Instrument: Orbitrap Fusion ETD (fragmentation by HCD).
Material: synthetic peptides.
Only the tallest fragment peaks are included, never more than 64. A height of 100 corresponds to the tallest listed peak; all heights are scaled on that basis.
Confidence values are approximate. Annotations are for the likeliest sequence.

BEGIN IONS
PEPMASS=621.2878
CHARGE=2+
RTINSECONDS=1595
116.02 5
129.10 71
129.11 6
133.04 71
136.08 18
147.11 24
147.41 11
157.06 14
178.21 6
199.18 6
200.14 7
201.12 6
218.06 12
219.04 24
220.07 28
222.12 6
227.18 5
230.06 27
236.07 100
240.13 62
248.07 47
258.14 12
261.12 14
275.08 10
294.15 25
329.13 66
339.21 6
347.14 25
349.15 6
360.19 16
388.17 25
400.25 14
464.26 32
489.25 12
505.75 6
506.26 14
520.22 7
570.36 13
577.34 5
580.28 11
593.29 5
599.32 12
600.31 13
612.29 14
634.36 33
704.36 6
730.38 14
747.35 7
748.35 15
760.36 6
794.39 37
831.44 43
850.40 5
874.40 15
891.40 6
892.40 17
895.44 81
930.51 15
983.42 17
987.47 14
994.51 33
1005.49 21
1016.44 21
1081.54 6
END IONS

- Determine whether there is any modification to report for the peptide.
  Yes; carbamidomethylation on C1, carbamidomethylation on C5 and oxidation on M10.

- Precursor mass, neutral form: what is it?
  In daltons, 1240.561, from (m/z − 1.00728) × 2.

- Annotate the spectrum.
  147.11 → y1 +K
294.15 → y2 +M(ox)
464.26 → y4 +GI
577.34 → y5 +I
634.36 → y6 +G
794.39 → y7 +C(cam)
895.44 → y8 +T
994.51 → y9 +V
1081.54 → y10 +S
248.07 → b2 +C(cam)S
347.14 → b3 +V
129.10 → y1-H2O
400.25 → y4-CH4SO
570.36 → y6-CH4SO
730.38 → y7-CH4SO
831.44 → y8-CH4SO
930.51 → y9-CH4SO
489.25 → y9-NH3++
230.06 → b2-H2O
329.13 → b3-H2O
133.04 → a1
220.07 → a2
612.29 → p-H2O++
201.12 → internal VT
218.06 → internal C(cam)G
261.12 → internal IM(ox)
388.17 → internal C(cam)GIG

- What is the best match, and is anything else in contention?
  C(cam)SVTC(cam)GIGIM(ox)K
Probability: 0.99
Also possible: -

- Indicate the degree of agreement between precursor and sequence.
  Error -0.3 ppm vs. calculated m/z 621.2880.